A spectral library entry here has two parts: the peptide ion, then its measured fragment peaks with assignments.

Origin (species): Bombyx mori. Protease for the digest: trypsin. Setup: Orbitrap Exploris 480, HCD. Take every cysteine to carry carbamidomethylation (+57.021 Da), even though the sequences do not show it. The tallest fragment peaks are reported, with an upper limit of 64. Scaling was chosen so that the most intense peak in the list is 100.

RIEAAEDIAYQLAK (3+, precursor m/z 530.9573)
(159.093, 9.3)
(169.135, 6.7)
(173.130, 13.4)
(175.120, 19.4)
(183.150, 38.1)
(191.120, 5.9) b3-H2O 2+
(197.130, 5.8)
(201.125, 22.4) y2-NH3
(207.114, 6.8)
(208.098, 10.2)
(211.146, 23.1)
(214.156, 7.9)
(218.152, 10.1) y2
(219.114, 8.9)
(225.125, 25.4)
(227.068, 5.4)
(229.120, 7.0)
(230.098, 7.4)
(242.152, 66.9)
(244.095, 10.4)
(244.167, 5.1)
(260.199, 7.8)
(292.131, 13.3)
(301.190, 7.0)
(322.190, 9.6)
(331.237, 13.8) y3
(343.164, 8.6)
(363.169, 14.3) AYQ internal
(371.235, 11.7)
(375.641, 10.1)
(376.137, 6.3)
(388.259, 11.4)
(399.238, 9.7) b3
(405.215, 6.1) YQL internal
(419.210, 8.2)
(430.262, 8.2)
(433.213, 6.0)
(442.272, 8.5) y4-NH3
(452.266, 5.8) b4-H2O
(465.758, 11.8)
(470.275, 23.5) b4
(476.255, 7.8) b9-H2O 2+
(486.310, 31.1)
(503.287, 24.9)
(513.317, 9.4) a5
(541.314, 34.1) b5
(561.272, 5.9)
(602.355, 22.2)
(622.362, 21.9) y5
(649.372, 46.8)
(670.358, 17.7) b6
(673.393, 38.2)
(674.382, 8.8)
(693.398, 39.4) y6
(706.431, 5.5)
(713.405, 7.0)
(762.463, 13.0)
(767.400, 5.7)
(785.384, 93.4) b7
(803.480, 25.7)
(820.462, 100.0)
(859.506, 16.3)
(898.469, 6.0) b8
(931.497, 21.9)
ID confidence: secure, 99%

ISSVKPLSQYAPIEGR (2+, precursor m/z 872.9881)
(159.093, 3.6)
(159.114, 4.9)
(175.120, 9.0) y1
(183.150, 3.0)
(201.125, 5.7) b2
(228.172, 6.6)
(230.115, 4.7)
(232.142, 7.7) y2
(243.111, 2.7)
(252.136, 7.1)
(256.131, 3.2)
(260.198, 4.0)
(270.147, 31.6) b3-H2O
(272.174, 28.3)
(273.137, 11.5)
(288.157, 9.1) b3
(292.131, 2.8)
(301.132, 34.9)
(301.188, 3.0)
(315.147, 10.1)
(317.221, 10.4)
(341.221, 7.0)
(354.159, 22.9)
(359.232, 7.4) a4
(369.217, 11.2) b4-H2O
(372.169, 27.8)
(387.227, 3.4) b4
(400.237, 4.5)
(428.231, 3.5)
(478.212, 5.8)
(503.301, 48.9)
(514.261, 3.4)
(530.255, 15.0)
(542.277, 4.2)
(558.250, 24.5)
(563.302, 2.9)
(571.326, 7.4) y5
(574.339, 65.9)
(587.276, 3.9)
(591.297, 2.7)
(615.272, 30.0)
(616.336, 2.8)
(642.363, 5.0) y6
(673.392, 3.7)
(679.879, 2.8) y12 2+
(680.382, 8.7)
(700.362, 25.4)
(701.402, 3.1)
(710.343, 2.9)
(728.357, 52.3)
(737.404, 26.1)
(746.369, 7.6)
(805.424, 4.0) y7
(839.430, 4.3)
(856.455, 18.7)
(934.490, 3.5)
(1020.519, 6.0) y9
(1021.525, 8.2)
(1133.604, 2.8) y10
(1134.605, 5.3)
(1213.634, 3.2) y11-NH3
(1230.659, 39.7) y11
(1231.659, 100.0)
(1359.755, 9.5)
ID confidence: secure, 99%

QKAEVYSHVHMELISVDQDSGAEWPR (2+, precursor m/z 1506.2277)
(240.135, 2.1) b2-NH3
(255.147, 2.9) y2-NH3
(272.173, 13.3) y2
(458.254, 16.6) y3
(538.302, 2.2) b5-H2O
(539.288, 2.3) b5-NH3
(587.298, 2.4) y4
(701.365, 2.4) b6-H2O
(702.354, 2.6) b6-NH3
(715.356, 3.5) y6
(788.400, 2.1) b7-H2O
(789.389, 2.0) b7-NH3
(802.390, 36.1) y7
(898.449, 2.5)
(908.433, 2.2)
(917.418, 3.2) y8
(925.459, 3.9) b8-H2O
(926.446, 8.6) b8-NH3
(943.470, 5.3) b8
(997.516, 4.0)
(1014.543, 2.9) a9
(1024.530, 4.8) b9-H2O
(1025.515, 14.7) b9-NH3
(1028.454, 3.0) y9-NH3
(1042.539, 11.0) b9
(1045.477, 27.1) y9
(1069.484, 2.1)
(1147.050, 2.1) y20 2+
(1160.504, 8.8) y10
(1161.522, 5.7)
(1162.570, 6.5) b10-NH3
(1179.598, 4.5) b10
(1228.577, 3.0) y21 2+
(1259.576, 3.6) y11
(1278.114, 3.5) y22 2+
(1293.619, 4.3) b11-NH3
(1310.639, 3.6) b11
(1346.607, 19.9) y12
(1378.157, 3.3) y24 2+
(1422.662, 4.2) b12-NH3
(1439.686, 3.5) b12
(1459.692, 7.5) y13
(1488.223, 2.3)
(1488.717, 10.2)
(1497.226, 25.3) precursor-H2O 2+
(1497.722, 100.0) precursor-NH3 2+
(1535.743, 3.6) b13-NH3
(1552.767, 3.0) b13
(1572.775, 8.2) y14
(1648.833, 6.3) b14-NH3
(1665.863, 4.7) b14
(1701.828, 9.0) y15
(1702.807, 6.7)
(1703.774, 2.1)
(1832.862, 11.5) y16
(1949.964, 6.5) b17-NH3
(1966.985, 4.9) b17
(1969.925, 26.2) y17
(2068.995, 8.9) y18
(2193.053, 5.5) b19-NH3
(2206.057, 5.2) y19
(2210.069, 3.3) b19
(2293.081, 5.1) y20
(2456.133, 3.0) y21
ID confidence: secure, 99%

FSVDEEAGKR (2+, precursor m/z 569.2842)
(120.082, 100.0) imm. F
(128.108, 10.8)
(129.067, 7.3) AG internal
(129.103, 41.5)
(130.087, 20.2)
(136.077, 45.0)
(143.083, 5.0)
(147.114, 32.9)
(159.114, 18.6) SV-CO internal
(162.092, 10.1)
(166.001, 4.6)
(169.098, 5.1) SV-H2O internal
(171.078, 4.7)
(171.151, 6.3)
(175.121, 29.7) y1
(185.094, 5.0)
(186.125, 6.3) GK internal
(187.109, 10.0) SV internal
(188.105, 5.5)
(197.130, 4.5)
(199.182, 37.2)
(200.105, 4.7)
(204.136, 4.5)
(207.114, 49.3) a2
(213.088, 4.4)
(215.104, 4.9) VD internal
(215.141, 7.8)
(216.100, 10.1)
(217.101, 11.8) b2-H2O
(227.177, 10.6)
(232.142, 5.4)
(235.109, 38.1) b2
(243.111, 5.1)
(245.079, 4.3) DE internal
(249.099, 15.8)
(278.117, 11.7)
(292.131, 4.5)
(302.136, 6.5) SVD internal
(310.180, 5.6)
(315.206, 5.9)
(316.168, 9.2) b3-H2O
(360.237, 8.3) y3
(402.699, 7.5) y7 2+
(406.174, 9.3)
(431.275, 21.9) y4
(438.186, 5.7)
(452.232, 12.5) y8 2+
(491.261, 5.5)
(495.750, 13.2) y9 2+
(560.322, 21.1) y5
(566.246, 4.4)
(631.312, 4.6)
(671.353, 5.0) y6-H2O
(689.363, 41.5) y6
(695.296, 8.7)
(786.387, 4.6) y7-H2O
(787.370, 6.4) y7-NH3
(804.391, 97.7) y7
(903.459, 55.0) y8
(910.384, 27.0)
(972.479, 4.7) y9-H2O
(990.494, 37.3) y9
(1000.475, 4.9)
(1023.480, 7.7)
ID confidence: secure, 99%

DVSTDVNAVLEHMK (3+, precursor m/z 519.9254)
(157.062, 8.9)
(158.094, 3.7)
(159.093, 31.5)
(161.092, 4.9) ST-CO internal
(169.098, 5.5)
(170.082, 2.3)
(171.078, 13.9) ST-H2O internal
(175.072, 7.1)
(175.120, 10.7)
(183.151, 3.6)
(187.090, 3.4)
(187.109, 100.0) a2
(189.089, 5.7) ST internal
(199.073, 3.0) TD-H2O internal
(203.068, 12.5)
(215.104, 12.3) b2
(217.084, 3.4) TD internal
(219.081, 2.8)
(240.099, 2.2)
(255.173, 5.7)
(267.111, 2.9) EH internal
(269.109, 3.6) HM internal
(278.156, 4.2) y2
(285.159, 3.7) VNA internal
(286.105, 12.2) STD-H2O internal
(290.133, 3.6)
(299.064, 3.2)
(304.115, 14.9) STD internal
(318.129, 4.1)
(322.190, 5.5)
(334.109, 3.1)
(352.701, 2.5)
(375.190, 2.5)
(380.196, 5.1) LEH internal
(398.151, 2.3) EHM internal
(415.215, 11.4) y3
(418.224, 3.7)
(435.275, 8.3)
(445.261, 4.7)
(501.288, 17.2)
(511.240, 2.7) LEHM internal
(518.311, 4.4)
(526.249, 3.6) y4-H2O
(544.261, 8.0) y4
(550.300, 2.9)
(565.319, 2.4)
(566.313, 3.1)
(636.355, 4.5)
(647.347, 3.3)
(657.344, 17.0) y5
(664.345, 2.8)
(704.393, 19.0)
(706.387, 3.6)
(719.394, 2.8)
(720.385, 2.2)
(756.409, 10.1) y6
(783.401, 2.5)
(827.450, 10.4) y7
(835.426, 6.4)
(908.435, 2.3)
(924.466, 2.8) y8-NH3
(941.492, 14.9) y8
(1040.561, 2.7) y9
(1155.590, 4.3) y10
ID confidence: secure, 99%

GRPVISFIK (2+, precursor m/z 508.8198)
(110.072, 35.1)
(115.087, 3.6)
(120.082, 100.0) imm. F
(129.067, 4.6)
(129.103, 47.9) y1-H2O
(130.066, 4.1)
(130.087, 55.7) y1-NH3
(136.077, 28.2)
(141.103, 4.2)
(147.114, 74.4) y1
(151.088, 3.2)
(155.119, 3.4)
(159.093, 5.8)
(161.093, 5.9)
(169.098, 3.8)
(169.134, 5.6) PV-CO internal
(173.057, 4.1)
(175.120, 13.9)
(185.166, 6.7)
(186.089, 3.5)
(186.124, 4.6)
(187.109, 6.9)
(187.145, 3.1)
(197.105, 22.0) b2-NH3
(197.130, 6.3) PV internal
(199.182, 6.2)
(201.124, 3.6) IS internal
(207.113, 3.9)
(209.141, 3.6)
(214.132, 13.8) b2
(223.110, 6.3)
(223.157, 11.8)
(228.136, 3.5)
(232.142, 5.6)
(251.152, 14.7)
(260.199, 17.6) y2
(274.189, 4.8)
(296.685, 4.9) b6-H2O 2+
(305.689, 6.2) b6 2+
(332.234, 5.7)
(387.273, 5.9)
(410.254, 4.9) b4
(431.300, 4.5)
(494.301, 5.6) y4
(495.349, 4.8)
(523.339, 10.1) b5
(576.319, 7.4)
(582.382, 4.5)
(589.308, 3.4)
(592.361, 23.2) b6-H2O
(594.329, 7.2)
(610.372, 43.0) b6
(659.416, 5.7)
(709.415, 5.1)
(727.429, 5.7)
(729.446, 60.3) a7
(739.445, 3.4)
(757.441, 91.3) b7
(803.510, 10.5) y7
(842.531, 46.7) a8
(844.513, 4.1)
(855.444, 4.9)
(870.528, 21.1) b8
(887.555, 3.6)
ID confidence: secure, 99%